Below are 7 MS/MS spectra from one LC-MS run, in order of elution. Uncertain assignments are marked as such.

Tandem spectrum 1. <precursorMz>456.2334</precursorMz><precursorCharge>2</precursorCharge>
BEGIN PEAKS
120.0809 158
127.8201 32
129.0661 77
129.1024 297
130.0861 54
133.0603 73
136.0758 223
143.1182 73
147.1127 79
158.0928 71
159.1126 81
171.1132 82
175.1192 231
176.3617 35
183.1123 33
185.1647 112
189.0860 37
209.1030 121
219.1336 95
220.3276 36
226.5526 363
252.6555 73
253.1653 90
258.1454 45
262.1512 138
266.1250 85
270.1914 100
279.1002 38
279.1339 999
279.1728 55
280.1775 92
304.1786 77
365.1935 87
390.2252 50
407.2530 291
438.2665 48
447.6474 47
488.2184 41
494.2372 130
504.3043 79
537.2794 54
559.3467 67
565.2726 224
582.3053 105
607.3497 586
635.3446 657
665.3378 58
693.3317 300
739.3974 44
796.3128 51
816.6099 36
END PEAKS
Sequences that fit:
  AHGVEAQLS | 0.85
Theoretical neutral mass: 910.4508 Da
Share of listed intensity explained: 16%
Bond coverage: 6 of 8
Cleavage: one end was not made by the enzyme
Fragment assignments:
BEGIN PEAKS
120.0809 158 ?
127.8201 32 ?
129.0661 77 ?
129.1024 297 ?
130.0861 54 ?
133.0603 73 ?
136.0758 223 ?
143.1182 73 ?
147.1127 79 ?
158.0928 71 ?
159.1126 81 ?
171.1132 82 ?
175.1192 231 ?
176.3617 35 ?
183.1123 33 ?
185.1647 112 ?
189.0860 37 ?
209.1030 121 b2
219.1336 95 y2
220.3276 36 ?
226.5526 363 ?
252.6555 73 ?
253.1653 90 ?
258.1454 45 ?
262.1512 138 ?
266.1250 85 b3
270.1914 100 ?
279.1002 38 ?
279.1339 999 ?
279.1728 55 ?
280.1775 92 ?
304.1786 77 ?
365.1935 87 b4
390.2252 50 ?
407.2530 291 ?
438.2665 48 ?
447.6474 47 ?
488.2184 41 ?
494.2372 130 b5
504.3043 79 ?
537.2794 54 a6
559.3467 67 ?
565.2726 224 b6
582.3053 105 ?
607.3497 586 ?
635.3446 657 ?
665.3378 58 a7
693.3317 300 b7
739.3974 44 ?
796.3128 51 ?
816.6099 36 ?
END PEAKS

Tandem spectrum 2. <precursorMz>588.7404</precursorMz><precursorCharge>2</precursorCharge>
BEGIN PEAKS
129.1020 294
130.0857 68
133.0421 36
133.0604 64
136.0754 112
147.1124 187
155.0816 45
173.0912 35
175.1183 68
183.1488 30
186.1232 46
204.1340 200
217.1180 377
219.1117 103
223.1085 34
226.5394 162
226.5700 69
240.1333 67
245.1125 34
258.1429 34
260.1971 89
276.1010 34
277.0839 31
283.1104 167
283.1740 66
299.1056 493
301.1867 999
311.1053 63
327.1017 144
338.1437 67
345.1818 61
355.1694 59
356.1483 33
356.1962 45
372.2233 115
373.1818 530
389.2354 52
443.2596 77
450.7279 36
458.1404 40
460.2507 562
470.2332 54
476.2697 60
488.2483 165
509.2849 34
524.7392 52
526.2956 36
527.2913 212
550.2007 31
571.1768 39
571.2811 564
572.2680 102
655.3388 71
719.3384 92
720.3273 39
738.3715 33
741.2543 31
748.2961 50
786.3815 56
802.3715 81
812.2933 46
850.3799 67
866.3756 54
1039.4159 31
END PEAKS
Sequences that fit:
  M(diox)YMEM(ox)AAPGK | 0.85
Theoretical neutral mass: 1175.4661 Da
Share of listed intensity explained: 42%
Bond coverage: 7 of 9
Fragment assignments:
BEGIN PEAKS
129.1020 294 y1-H2O
130.0857 68 y1-NH3
133.0421 36 ?
133.0604 64 ?
136.0754 112 imm. Y
147.1124 187 y1
155.0816 45 ?
173.0912 35 ?
175.1183 68 ?
183.1488 30 ?
186.1232 46 y2-H2O
204.1340 200 y2
217.1180 377 ?
219.1117 103 ?
223.1085 34 ?
226.5394 162 ?
226.5700 69 ?
240.1333 67 internal AAP
245.1125 34 ?
258.1429 34 ?
260.1971 89 ?
276.1010 34 ?
277.0839 31 ?
283.1104 167 ?
283.1740 66 y3-H2O
299.1056 493 a2
301.1867 999 y3
311.1053 63 ?
327.1017 144 b2
338.1437 67 ?
345.1818 61 ?
355.1694 59 ?
356.1483 33 ?
356.1962 45 ?
372.2233 115 y4
373.1818 530 ?
389.2354 52 ?
443.2596 77 y5
450.7279 36 ?
458.1404 40 b3
460.2507 562 ?
470.2332 54 ?
476.2697 60 ?
488.2483 165 ?
509.2849 34 ?
524.7392 52 ?
526.2956 36 y6-CH4SO
527.2913 212 ?
550.2007 31 ?
571.1768 39 ?
571.2811 564 ?
572.2680 102 ?
655.3388 71 y7-CH4SO
719.3384 92 y7
720.3273 39 ?
738.3715 33 ?
741.2543 31 b6-CH4SO
748.2961 50 ?
786.3815 56 y8-CH4SO
802.3715 81 ?
812.2933 46 b7-CH4SO
850.3799 67 y8
866.3756 54 ?
1039.4159 31 ?
END PEAKS

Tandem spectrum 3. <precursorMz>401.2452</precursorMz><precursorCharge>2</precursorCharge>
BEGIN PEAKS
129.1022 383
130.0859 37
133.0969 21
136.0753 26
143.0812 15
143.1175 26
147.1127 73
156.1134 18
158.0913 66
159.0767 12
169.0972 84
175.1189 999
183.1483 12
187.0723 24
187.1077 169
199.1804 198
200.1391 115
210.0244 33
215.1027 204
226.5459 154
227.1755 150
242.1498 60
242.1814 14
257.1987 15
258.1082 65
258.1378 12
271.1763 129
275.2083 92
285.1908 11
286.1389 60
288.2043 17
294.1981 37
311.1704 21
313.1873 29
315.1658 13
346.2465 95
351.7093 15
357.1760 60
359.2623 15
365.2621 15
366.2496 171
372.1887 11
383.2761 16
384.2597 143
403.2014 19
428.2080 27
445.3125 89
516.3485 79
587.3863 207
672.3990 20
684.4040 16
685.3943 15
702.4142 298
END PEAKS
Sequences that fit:
  VDAAVAKK | 0.99
Theoretical neutral mass: 800.4756 Da
Share of listed intensity explained: 45%
Bond coverage: 7 of 7
Cleavage: one end was not made by the enzyme
Fragment assignments:
BEGIN PEAKS
129.1022 383 y1-H2O
130.0859 37 y1-NH3
133.0969 21 ?
136.0753 26 ?
143.0812 15 ?
143.1175 26 ?
147.1127 73 y1
156.1134 18 ?
158.0913 66 ?
159.0767 12 ?
169.0972 84 ?
175.1189 999 ?
183.1483 12 ?
187.0723 24 ?
187.1077 169 a2
199.1804 198 ?
200.1391 115 ?
210.0244 33 ?
215.1027 204 b2
226.5459 154 ?
227.1755 150 ?
242.1498 60 internal AAV
242.1814 14 ?
257.1987 15 y2-H2O
258.1082 65 internal DAA
258.1378 12 ?
271.1763 129 ?
275.2083 92 y2
285.1908 11 ?
286.1389 60 b3
288.2043 17 ?
294.1981 37 y6++
311.1704 21 ?
313.1873 29 internal AAVA
315.1658 13 ?
346.2465 95 y3
351.7093 15 y7++
357.1760 60 b4
359.2623 15 ?
365.2621 15 ?
366.2496 171 ?
372.1887 11 ?
383.2761 16 ?
384.2597 143 ?
403.2014 19 ?
428.2080 27 ?
445.3125 89 y4
516.3485 79 y5
587.3863 207 y6
672.3990 20 ?
684.4040 16 y7-H2O
685.3943 15 y7-NH3
702.4142 298 y7
END PEAKS

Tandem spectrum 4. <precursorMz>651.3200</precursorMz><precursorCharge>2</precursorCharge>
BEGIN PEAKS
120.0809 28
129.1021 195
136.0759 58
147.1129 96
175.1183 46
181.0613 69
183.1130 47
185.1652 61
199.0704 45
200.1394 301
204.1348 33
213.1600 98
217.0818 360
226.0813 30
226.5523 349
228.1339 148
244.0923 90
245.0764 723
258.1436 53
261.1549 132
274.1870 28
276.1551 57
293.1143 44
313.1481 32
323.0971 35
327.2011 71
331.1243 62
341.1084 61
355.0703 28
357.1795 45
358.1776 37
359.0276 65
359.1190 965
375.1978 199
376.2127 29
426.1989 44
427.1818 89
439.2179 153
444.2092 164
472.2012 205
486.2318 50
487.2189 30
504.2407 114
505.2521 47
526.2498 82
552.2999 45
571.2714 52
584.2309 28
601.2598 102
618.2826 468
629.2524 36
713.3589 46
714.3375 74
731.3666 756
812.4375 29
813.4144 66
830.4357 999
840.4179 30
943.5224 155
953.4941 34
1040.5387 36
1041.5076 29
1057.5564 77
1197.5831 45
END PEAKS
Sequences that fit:
  DENIVINENGGK | 0.99
Theoretical neutral mass: 1300.6259 Da
Share of listed intensity explained: 80%
Bond coverage: 10 of 11
Cleavage: one end was not made by the enzyme
Fragment assignments:
BEGIN PEAKS
120.0809 28 ?
129.1021 195 y1-H2O
136.0759 58 ?
147.1129 96 y1
175.1183 46 ?
181.0613 69 ?
183.1130 47 ?
185.1652 61 internal IV-CO
199.0704 45 ?
200.1394 301 internal NI-CO
204.1348 33 y2
213.1600 98 internal IV
217.0818 360 a2
226.0813 30 internal EN-H2O
226.5523 349 ?
228.1339 148 internal NI
244.0923 90 internal EN
245.0764 723 b2
258.1436 53 ?
261.1549 132 y3
274.1870 28 ?
276.1551 57 ?
293.1143 44 ?
313.1481 32 ?
323.0971 35 ?
327.2011 71 internal NIV
331.1243 62 a3
341.1084 61 b3-H2O
355.0703 28 ?
357.1795 45 y7-H2O++
358.1776 37 ?
359.0276 65 ?
359.1190 965 b3
375.1978 199 y4
376.2127 29 ?
426.1989 44 ?
427.1818 89 ?
439.2179 153 ?
444.2092 164 a4
472.2012 205 b4
486.2318 50 y5-H2O
487.2189 30 y5-NH3
504.2407 114 y5
505.2521 47 ?
526.2498 82 ?
552.2999 45 ?
571.2714 52 b5
584.2309 28 ?
601.2598 102 y6-NH3
618.2826 468 y6
629.2524 36 ?
713.3589 46 y7-H2O
714.3375 74 y7-NH3
731.3666 756 y7
812.4375 29 ?
813.4144 66 y8-NH3
830.4357 999 y8
840.4179 30 ?
943.5224 155 y9
953.4941 34 ?
1040.5387 36 y10-NH3
1041.5076 29 ?
1057.5564 77 y10
1197.5831 45 ?
END PEAKS

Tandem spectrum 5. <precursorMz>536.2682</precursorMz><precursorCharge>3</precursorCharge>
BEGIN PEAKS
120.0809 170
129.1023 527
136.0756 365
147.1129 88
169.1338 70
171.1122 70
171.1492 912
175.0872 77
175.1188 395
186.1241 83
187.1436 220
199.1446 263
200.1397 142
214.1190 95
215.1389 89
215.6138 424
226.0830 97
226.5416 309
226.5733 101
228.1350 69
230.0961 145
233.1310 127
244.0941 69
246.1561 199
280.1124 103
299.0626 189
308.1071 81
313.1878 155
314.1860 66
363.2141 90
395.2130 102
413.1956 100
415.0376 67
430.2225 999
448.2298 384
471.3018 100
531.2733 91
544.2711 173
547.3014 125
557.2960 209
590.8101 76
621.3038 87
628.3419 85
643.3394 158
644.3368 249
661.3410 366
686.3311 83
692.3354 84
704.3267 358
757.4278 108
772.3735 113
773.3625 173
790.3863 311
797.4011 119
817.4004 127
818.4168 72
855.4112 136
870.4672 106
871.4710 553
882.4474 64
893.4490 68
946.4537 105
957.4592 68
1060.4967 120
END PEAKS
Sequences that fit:
  M(ox)LKEEGIENVW(ox)AR | 0.90
Theoretical neutral mass: 1605.7821 Da
Share of listed intensity explained: 32%
Bond coverage: 7 of 12
Fragment assignments:
BEGIN PEAKS
120.0809 170 ?
129.1023 527 ?
136.0756 365 ?
147.1129 88 ?
169.1338 70 ?
171.1122 70 ?
171.1492 912 ?
175.0872 77 ?
175.1188 395 y1
186.1241 83 ?
187.1436 220 ?
199.1446 263 ?
200.1397 142 ?
214.1190 95 ?
215.1389 89 ?
215.6138 424 ?
226.0830 97 ?
226.5416 309 ?
226.5733 101 ?
228.1350 69 ?
230.0961 145 ?
233.1310 127 a2
244.0941 69 ?
246.1561 199 y2
280.1124 103 ?
299.0626 189 ?
308.1071 81 ?
313.1878 155 ?
314.1860 66 ?
363.2141 90 ?
395.2130 102 ?
413.1956 100 ?
415.0376 67 ?
430.2225 999 y3-H2O
448.2298 384 y3
471.3018 100 ?
531.2733 91 ?
544.2711 173 ?
547.3014 125 y4
557.2960 209 ?
590.8101 76 ?
621.3038 87 ?
628.3419 85 ?
643.3394 158 ?
644.3368 249 ?
661.3410 366 y5
686.3311 83 ?
692.3354 84 ?
704.3267 358 b6
757.4278 108 ?
772.3735 113 y6-H2O
773.3625 173 y6-NH3
790.3863 311 y6
797.4011 119 ?
817.4004 127 ?
818.4168 72 ?
855.4112 136 ?
870.4672 106 ?
871.4710 553 ?
882.4474 64 ?
893.4490 68 ?
946.4537 105 b8
957.4592 68 ?
1060.4967 120 b9
END PEAKS

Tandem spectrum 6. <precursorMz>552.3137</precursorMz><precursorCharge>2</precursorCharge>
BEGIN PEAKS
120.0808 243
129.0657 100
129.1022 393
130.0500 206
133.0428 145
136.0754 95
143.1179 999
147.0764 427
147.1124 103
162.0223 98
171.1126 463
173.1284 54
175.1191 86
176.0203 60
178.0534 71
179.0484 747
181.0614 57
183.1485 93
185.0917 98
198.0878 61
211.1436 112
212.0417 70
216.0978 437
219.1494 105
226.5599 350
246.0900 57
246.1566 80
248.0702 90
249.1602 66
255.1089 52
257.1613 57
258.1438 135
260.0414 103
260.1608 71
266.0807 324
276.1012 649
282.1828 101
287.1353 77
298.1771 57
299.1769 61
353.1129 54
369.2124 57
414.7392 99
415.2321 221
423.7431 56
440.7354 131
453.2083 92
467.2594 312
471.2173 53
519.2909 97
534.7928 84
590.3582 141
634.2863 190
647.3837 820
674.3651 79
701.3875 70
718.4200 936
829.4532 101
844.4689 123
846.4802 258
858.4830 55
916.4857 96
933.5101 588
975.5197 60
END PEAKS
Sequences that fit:
  GISQAGSTVRK | 0.99
Theoretical neutral mass: 1102.6095 Da
Share of listed intensity explained: 52%
Bond coverage: 6 of 10
Cleavage: one end was not made by the enzyme
Fragment assignments:
BEGIN PEAKS
120.0808 243 ?
129.0657 100 internal AG
129.1022 393 y1-H2O
130.0500 206 ?
133.0428 145 ?
136.0754 95 ?
143.1179 999 a2
147.0764 427 ?
147.1124 103 y1
162.0223 98 ?
171.1126 463 b2
173.1284 54 ?
175.1191 86 ?
176.0203 60 ?
178.0534 71 ?
179.0484 747 ?
181.0614 57 ?
183.1485 93 ?
185.0917 98 ?
198.0878 61 internal SQ-H2O
211.1436 112 ?
212.0417 70 ?
216.0978 437 internal SQ
219.1494 105 ?
226.5599 350 ?
246.0900 57 ?
246.1566 80 ?
248.0702 90 ?
249.1602 66 ?
255.1089 52 ?
257.1613 57 ?
258.1438 135 b3
260.0414 103 ?
260.1608 71 ?
266.0807 324 ?
276.1012 649 ?
282.1828 101 ?
287.1353 77 internal SQA
298.1771 57 ?
299.1769 61 ?
353.1129 54 ?
369.2124 57 ?
414.7392 99 y8-H2O++
415.2321 221 y8-NH3++
423.7431 56 y8++
440.7354 131 ?
453.2083 92 ?
467.2594 312 y9++
471.2173 53 ?
519.2909 97 ?
534.7928 84 ?
590.3582 141 y5
634.2863 190 ?
647.3837 820 y6
674.3651 79 ?
701.3875 70 y7-NH3
718.4200 936 y7
829.4532 101 y8-NH3
844.4689 123 ?
846.4802 258 y8
858.4830 55 ?
916.4857 96 y9-NH3
933.5101 588 y9
975.5197 60 ?
END PEAKS

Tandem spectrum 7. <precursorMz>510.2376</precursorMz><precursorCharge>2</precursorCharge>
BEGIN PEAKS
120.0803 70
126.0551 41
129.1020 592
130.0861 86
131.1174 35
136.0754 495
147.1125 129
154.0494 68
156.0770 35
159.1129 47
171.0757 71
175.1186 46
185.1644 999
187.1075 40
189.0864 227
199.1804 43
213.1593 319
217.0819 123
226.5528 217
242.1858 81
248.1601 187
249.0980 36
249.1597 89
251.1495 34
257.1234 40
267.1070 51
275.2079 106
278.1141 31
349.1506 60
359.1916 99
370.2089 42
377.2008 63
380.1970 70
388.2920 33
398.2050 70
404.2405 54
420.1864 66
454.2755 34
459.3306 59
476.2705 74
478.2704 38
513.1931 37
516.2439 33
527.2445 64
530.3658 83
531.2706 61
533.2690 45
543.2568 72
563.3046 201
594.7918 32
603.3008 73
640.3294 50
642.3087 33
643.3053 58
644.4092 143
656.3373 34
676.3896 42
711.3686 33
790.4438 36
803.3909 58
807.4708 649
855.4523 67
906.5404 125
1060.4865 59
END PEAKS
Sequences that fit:
  SEYIEHIE | 0.65
Fragment assignments:
BEGIN PEAKS
120.0803 70 ?
126.0551 41 ?
129.1020 592 ?
130.0861 86 ?
131.1174 35 ?
136.0754 495 imm. Y
147.1125 129 ?
154.0494 68 ?
156.0770 35 ?
159.1129 47 ?
171.0757 71 ?
175.1186 46 ?
185.1644 999 ?
187.1075 40 ?
189.0864 227 a2
199.1804 43 ?
213.1593 319 ?
217.0819 123 b2
226.5528 217 ?
242.1858 81 ?
248.1601 187 ?
249.0980 36 ?
249.1597 89 ?
251.1495 34 ?
257.1234 40 ?
267.1070 51 ?
275.2079 106 ?
278.1141 31 ?
349.1506 60 ?
359.1916 99 ?
370.2089 42 ?
377.2008 63 ?
380.1970 70 y3-H2O
388.2920 33 ?
398.2050 70 y3
404.2405 54 ?
420.1864 66 ?
454.2755 34 ?
459.3306 59 ?
476.2705 74 ?
478.2704 38 ?
513.1931 37 ?
516.2439 33 ?
527.2445 64 y4
530.3658 83 ?
531.2706 61 ?
533.2690 45 ?
543.2568 72 ?
563.3046 201 ?
594.7918 32 ?
603.3008 73 ?
640.3294 50 y5
642.3087 33 ?
643.3053 58 ?
644.4092 143 ?
656.3373 34 ?
676.3896 42 ?
711.3686 33 ?
790.4438 36 ?
803.3909 58 y6
807.4708 649 ?
855.4523 67 ?
906.5404 125 ?
1060.4865 59 ?
END PEAKS

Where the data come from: The sample was obtained from Fervidobacterium pennivorans DSM 9078. The study asks which enzymes the thermophilic anaerobe Fervidobacterium pennivorans DSM 9078 uses to degrade chicken feather keratin. Cells were grown with feather or glucose as the sole carbon source, and both the cellular proteome and the exoproteome were analysed by label-free shotgun proteomics. Proteins were extracted by bead-beating, briefly run into SDS-PAGE as a single band, alkylated and digested with trypsin. Peptides were analysed on an Orbitrap Exploris 480 in data-dependent mode and quantified by spectral counting. Conditions of this sample: strain: DSM 9078; genome: CP003260. Proteins were proteolysed with trypsin. Which instrument? Orbitrap Exploris 480.